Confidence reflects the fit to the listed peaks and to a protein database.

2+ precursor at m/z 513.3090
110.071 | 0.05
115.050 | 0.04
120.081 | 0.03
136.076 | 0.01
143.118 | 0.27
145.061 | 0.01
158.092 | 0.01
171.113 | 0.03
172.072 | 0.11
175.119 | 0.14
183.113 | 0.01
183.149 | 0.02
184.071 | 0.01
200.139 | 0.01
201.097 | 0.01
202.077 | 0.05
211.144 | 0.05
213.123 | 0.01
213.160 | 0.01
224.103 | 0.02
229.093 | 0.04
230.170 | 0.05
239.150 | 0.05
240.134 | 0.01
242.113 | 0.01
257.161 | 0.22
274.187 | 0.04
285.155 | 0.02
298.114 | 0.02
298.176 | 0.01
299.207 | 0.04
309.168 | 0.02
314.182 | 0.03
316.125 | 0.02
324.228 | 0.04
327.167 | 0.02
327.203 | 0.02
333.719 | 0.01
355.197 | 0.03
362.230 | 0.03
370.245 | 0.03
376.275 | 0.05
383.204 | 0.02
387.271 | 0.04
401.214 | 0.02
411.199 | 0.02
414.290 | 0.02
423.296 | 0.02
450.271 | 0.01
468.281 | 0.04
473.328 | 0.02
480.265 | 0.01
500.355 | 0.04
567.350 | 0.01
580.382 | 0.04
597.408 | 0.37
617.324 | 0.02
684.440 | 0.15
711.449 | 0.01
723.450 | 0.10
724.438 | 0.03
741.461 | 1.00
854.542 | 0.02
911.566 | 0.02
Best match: GGGIGSPLIVR
Match confidence: very strong
PTMs: none; Molecular formula: C45H80N14O13; Share of listed intensity explained: 81%; Order not fixed by the main ion series: none
Ion assignments: {"115.050": "b2", "143.118": "internal GI-CO", "145.061": "internal GS", "158.092": "y1-NH3", "171.113": "internal GI", "172.072": "b3", "175.119": "y1", "183.149": "internal PL-CO", "211.144": "internal PL", "213.160": "internal IV", "224.103": "internal GSP-H2O", "242.113": "internal GSP", "257.161": "y2-NH3", "274.187": "y2", "285.155": "b4", "298.176": "internal SPL", "299.207": "y5++", "324.228": "internal PLI", "333.719": "y6-H2O++", "355.197": "internal IGSP", "362.230": "y7-H2O++", "370.245": "y3-NH3", "387.271": "y3", "411.199": "b6-H2O", "423.296": "internal PLIV", "500.355": "y4", "580.382": "y5-NH3", "597.408": "y5", "684.440": "y6", "723.450": "y7-H2O", "724.438": "y7-NH3", "741.461": "y7", "854.542": "y8", "911.566": "y9"}

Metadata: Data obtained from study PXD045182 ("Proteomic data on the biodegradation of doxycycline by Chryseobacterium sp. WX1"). The sample derives from Chryseobacterium sp. P567. Sample conditions: strain: WX1; material: cells; time: 24 h; medium: doxycycline degradation medium. Enzymatic digestion was performed using trypsin. Spectra were acquired by HCD fragmentation; the instrument was Orbitrap Exploris 480.